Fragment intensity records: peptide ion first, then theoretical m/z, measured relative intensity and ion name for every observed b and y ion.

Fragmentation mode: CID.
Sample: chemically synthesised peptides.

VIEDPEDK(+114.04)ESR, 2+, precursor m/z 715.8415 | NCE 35
974.454;1.00 "y7",487.731;0.66 "y7++"
609.765;0.41 "y9++",1089.481;0.41 "y8"
1218.523;0.36 "y9",457.229;0.24 "b4"
633.331;0.22 "y4",545.244;0.18 "y8++"
666.307;0.14 "y10++",748.358;0.11 "y5"
262.151;0.10 "y2",342.202;0.09 "b3"
798.352;0.09 "b7",213.160;0.08 "b2"
391.194;0.08 "y3",1169.532;0.07 "b9"
877.401;0.05 "y6",683.325;0.04 "b6"
1040.490;0.04 "b8",1256.564;0.02 "b10"

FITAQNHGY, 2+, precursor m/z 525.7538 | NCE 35
790.348;1.00 "y7",261.160;0.20 "b2"
689.300;0.12 "y6",395.678;0.08 "y7++"
618.263;0.07 "y5",362.207;0.06 "b3"
490.204;0.06 "y4",433.245;0.02 "b4"
452.220;0.02 "y8++",561.303;0.02 "b5"
812.405;0.01 "b7",903.432;0.01 "y8"

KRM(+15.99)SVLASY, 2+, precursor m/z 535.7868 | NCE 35
445.250;1.00 "b8++",401.734;0.89 "b7++"
802.460;0.73 "b7",269.113;0.68 "y2"
731.423;0.61 "b6",182.081;0.41 "y1"
618.339;0.32 "b5",366.215;0.20 "b6++"
340.150;0.14 "y3",453.234;0.11 "y4"
889.492;0.11 "b8",942.471;0.07 "y8"
285.203;0.05 "b2",519.271;0.05 "b4"
309.673;0.04 "b5++",786.370;0.04 "y7"

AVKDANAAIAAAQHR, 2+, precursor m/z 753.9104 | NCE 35
653.348;1.00 "y6",837.469;0.89 "y8"
668.858;0.79 "y13++",766.432;0.48 "y7"
582.311;0.45 "y5",908.506;0.44 "y9"
1022.549;0.39 "y10",1093.586;0.39 "y11"
511.274;0.37 "y4",854.473;0.33 "b9"
1208.613;0.32 "y12",670.352;0.20 "b7"
718.392;0.20 "y14++",996.547;0.20 "b11"
440.236;0.19 "y3",925.510;0.17 "b10"
1332.702;0.16 "b14",741.389;0.15 "b8"
414.235;0.14 "b4",599.315;0.12 "b6"
604.810;0.12 "y12++",1067.584;0.11 "b12"
1195.643;0.11 "b13",312.178;0.09 "y2"
485.272;0.09 "b5",547.297;0.06 "y11++"
666.855;0.05 "b14++",299.208;0.03 "b3"
371.198;0.03 "b8++",1336.708;0.03 "y13"
454.757;0.02 "y9++",463.259;0.02 "b10++"
419.238;0.01 "y8++",534.296;0.01 "b12++"
598.325;0.01 "b13++"

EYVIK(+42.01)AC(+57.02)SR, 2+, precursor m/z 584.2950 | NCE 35
493.219;1.00 "y4",663.324;0.82 "y5"
776.408;0.51 "y6",422.182;0.41 "y3"
388.708;0.24 "y6++",373.708;0.23 "b6++"
875.477;0.21 "y7",438.242;0.19 "y7++"
675.371;0.19 "b5",262.151;0.16 "y2"
392.182;0.16 "b3",293.113;0.13 "b2"
906.439;0.13 "b7",746.408;0.11 "b6"
505.266;0.09 "b4",453.723;0.06 "b7++"
247.113;0.04 "y4++",993.471;0.03 "b8"
175.119;0.02 "y1",332.166;0.01 "y5++"
519.774;0.01 "y8++"

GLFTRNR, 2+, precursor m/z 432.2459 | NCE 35
403.735;1.00 "y6++",347.193;0.10 "y5++"
689.373;0.09 "b6",175.119;0.07 "y1"
273.659;0.04 "y4++",289.162;0.04 "y2"
171.113;0.03 "b2",546.311;0.03 "y4"
575.330;0.03 "b5",318.181;0.02 "b3"
693.379;0.02 "y5",806.463;0.02 "y6"

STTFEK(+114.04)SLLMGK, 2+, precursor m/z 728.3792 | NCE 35
648.375;1.00 "y6",634.339;0.91 "y10++"
890.513;0.76 "y7",1252.624;0.64 "b10"
1019.555;0.62 "y8",583.816;0.57 "y9++"
335.175;0.56 "y3",448.259;0.55 "y4"
1121.584;0.52 "b9",1166.624;0.38 "y9"
684.863;0.36 "y11++",808.384;0.35 "b6"
1008.500;0.35 "b8",561.343;0.29 "y5"
895.416;0.25 "b7",626.816;0.17 "b10++"
1309.646;0.17 "b11",566.246;0.16 "b5"
655.326;0.15 "b11++",1267.672;0.12 "y10"
510.281;0.08 "y8++",445.760;0.07 "y7++"
437.203;0.05 "b4",504.753;0.05 "b8++"
204.134;0.03 "y2",290.135;0.03 "b3"
404.695;0.02 "b6++"

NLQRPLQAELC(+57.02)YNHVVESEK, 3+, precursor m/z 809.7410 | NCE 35
1033.018;1.00 "b17++",1050.569;0.68 "b9"
918.962;0.66 "b15++",869.428;0.65 "b14++"
968.497;0.60 "b16++",690.367;0.55 "y6"
1104.532;0.46 "y9",591.298;0.45 "y5"
1141.055;0.45 "b19++",689.327;0.44 "y11++"
800.899;0.43 "b13++",941.469;0.40 "y8"
1264.563;0.40 "y10",363.187;0.39 "y3"
827.426;0.34 "y7",1163.653;0.30 "b10"
525.788;0.28 "b9++",632.785;0.23 "y10++"
512.294;0.22 "b4",1076.534;0.21 "b18++"
850.489;0.20 "b7",492.230;0.19 "y4"
958.465;0.17 "y16++",921.526;0.16 "b8"
789.367;0.15 "y13++",1377.647;0.14 "y11"
722.431;0.13 "b6",582.330;0.12 "b10++"
662.346;0.12 "b11++",552.770;0.11 "y9++"
1036.515;0.11 "y17++",1323.684;0.11 "b11"
425.748;0.10 "b7++",461.267;0.10 "b8++"
414.217;0.09 "y7++",743.877;0.09 "b12++"
1100.544;0.09 "y18++",753.848;0.08 "y12++"
1486.747;0.07 "b12",276.155;0.06 "y2"
1600.790;0.06 "b13",853.396;0.05 "y14++"
1157.086;0.05 "y19++",909.938;0.04 "y15++"
356.193;0.03 "b3",471.238;0.03 "y8++"
1506.689;0.03 "y12",296.153;0.02 "y5++"
345.687;0.02 "y6++",609.347;0.02 "b5"
1577.726;0.02 "y13"

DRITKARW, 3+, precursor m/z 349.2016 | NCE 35
432.235;1.00 "y3",421.254;0.40 "b7++"
486.267;0.37 "b4",272.135;0.33 "b2"
385.219;0.20 "b3",560.330;0.17 "y4"
343.203;0.12 "b6++",331.193;0.11 "y5++"
361.198;0.11 "y2",280.669;0.06 "y4++"
216.621;0.05 "y3++",243.637;0.05 "b4++"
387.735;0.05 "y6++",205.097;0.04 "y1"
465.785;0.04 "y7++",614.362;0.04 "b5"
307.685;0.02 "b5++",661.378;0.01 "y5"

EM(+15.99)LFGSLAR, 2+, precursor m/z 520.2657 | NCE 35
503.294;1.00 "y5",650.362;0.35 "y6"
359.240;0.16 "y3",763.446;0.16 "y7"
446.272;0.13 "y4",246.156;0.12 "y2"
455.744;0.09 "y8++",277.085;0.07 "b2"
175.119;0.05 "y1",390.169;0.05 "b3"
382.227;0.04 "y7++",537.238;0.03 "b4"
594.259;0.02 "b5",910.482;0.02 "y8"
681.291;0.01 "b6",794.375;0.01 "b7"

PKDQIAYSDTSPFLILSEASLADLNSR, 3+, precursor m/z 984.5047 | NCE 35
675.342;1.00 "y6",875.458;0.87 "y8"
604.305;0.68 "y5",946.495;0.57 "y9"
788.426;0.43 "y7",895.472;0.42 "b16++"
1162.570;0.38 "y11",1232.118;0.37 "b23++"
1039.028;0.36 "b19++",1174.605;0.35 "b22++"
1075.538;0.32 "y10",489.278;0.28 "y4"
1082.544;0.27 "b20++",903.457;0.23 "b8"
1275.654;0.23 "y12",967.515;0.22 "y18++"
816.425;0.19 "b7",1206.564;0.15 "b11"
1345.682;0.14 "b25++",653.362;0.13 "b6"
782.388;0.13 "b14++",838.930;0.13 "b15++"
1139.086;0.13 "b21++",1288.660;0.13 "b24++"
1150.076;0.12 "y21++",938.988;0.11 "b17++"
1003.509;0.11 "b18++",1018.484;0.10 "b9"
376.194;0.09 "y3",582.325;0.09 "b5"
1025.029;0.09 "y19++",1388.738;0.09 "y13"
916.991;0.08 "y17++",1068.545;0.07 "y20++"
1119.532;0.07 "b10",873.475;0.06 "y16++"
725.846;0.05 "b13++",1242.137;0.05 "y23++"
1363.680;0.05 "y25++",694.873;0.04 "y13++"
824.949;0.04 "y15++",1185.595;0.04 "y22++"
1303.616;0.04 "b12",452.232;0.03 "b8++"
538.273;0.03 "y10++",638.331;0.03 "y12++"
652.312;0.03 "b12++",1563.769;0.03 "b14"
1676.853;0.03 "b15",341.182;0.02 "b3"
469.241;0.02 "b4",473.751;0.02 "y9++"
509.746;0.02 "b9++",751.415;0.02 "y14++"
1427.727;0.02 "y26++",1450.685;0.02 "b13"
1501.822;0.02 "y14",560.269;0.01 "b10++"
603.786;0.01 "b11++"

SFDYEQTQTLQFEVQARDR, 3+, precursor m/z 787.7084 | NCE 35
1064.009;1.00 "y17++",924.964;0.53 "y15++"
1006.495;0.42 "y16++",860.442;0.41 "y14++"
770.299;0.25 "b6",796.413;0.21 "y13++"
745.889;0.10 "y12++",350.135;0.09 "b3"
681.860;0.07 "y11++",642.241;0.05 "b5"
631.336;0.04 "y10++",744.411;0.04 "y6"
871.347;0.04 "b7",513.198;0.03 "b4"
235.108;0.02 "b2",574.794;0.02 "y9++"
645.343;0.02 "y5",873.454;0.02 "y7"
999.405;0.02 "b8",510.765;0.01 "y8++"

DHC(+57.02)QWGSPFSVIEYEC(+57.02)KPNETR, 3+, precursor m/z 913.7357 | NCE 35
1006.973;1.00 "y17++",1244.057;0.88 "y20++"
1100.012;0.80 "y18++",934.946;0.35 "y15++"
904.431;0.32 "y7",616.305;0.26 "y5"
1164.042;0.22 "y19++",978.462;0.20 "y16++"
727.262;0.19 "b5",886.420;0.17 "y14++"
853.867;0.11 "b14++",871.315;0.11 "b7"
413.124;0.10 "b3",598.772;0.10 "y9++"
784.283;0.10 "b6",1196.536;0.10 "y9"
541.182;0.09 "b4",1232.520;0.09 "b20++"
1325.579;0.09 "y10",744.400;0.08 "y6"
998.404;0.08 "b16++",1033.473;0.08 "y8"
812.885;0.07 "y13++",663.293;0.06 "y10++"
1438.663;0.06 "y11",452.719;0.05 "y7++"
436.161;0.04 "b7++",719.835;0.04 "y11++"
772.335;0.04 "b13++",1167.999;0.04 "b19++"
1301.537;0.04 "b11",651.272;0.03 "b11++"
769.369;0.03 "y12++",1110.978;0.03 "b18++"
1115.436;0.03 "b9",1202.468;0.03 "b10"
1283.044;0.03 "b21++",276.167;0.02 "y2"
484.688;0.02 "b8++",517.240;0.02 "y8++"
519.252;0.02 "y4",558.222;0.02 "b9++"
601.738;0.02 "b10++",707.814;0.02 "b12++"
968.368;0.02 "b8",1062.451;0.02 "b17++"
1414.621;0.02 "b12",1543.663;0.02 "b13"
1624.764;0.02 "y13",1835.769;0.01 "b15"

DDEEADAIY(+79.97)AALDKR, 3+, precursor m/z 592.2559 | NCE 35
708.332;1.00 "y12++",643.811;0.93 "y11++"
772.853;0.81 "y13++",608.292;0.36 "y10++"
550.779;0.28 "y9++",231.061;0.22 "b2"
489.146;0.20 "b4",560.183;0.19 "b5"
360.104;0.18 "b3",515.260;0.16 "y8++"
303.214;0.14 "y2",458.718;0.13 "y7++"
531.325;0.08 "y4",800.824;0.06 "b14++"
830.367;0.06 "y14++",418.241;0.05 "y3"
675.210;0.04 "b6",859.332;0.04 "b8"
175.119;0.03 "y1",602.362;0.03 "y5"
301.685;0.02 "y5++",337.203;0.02 "y6++"
673.399;0.02 "y6",746.247;0.02 "b7"
916.429;0.02 "y7"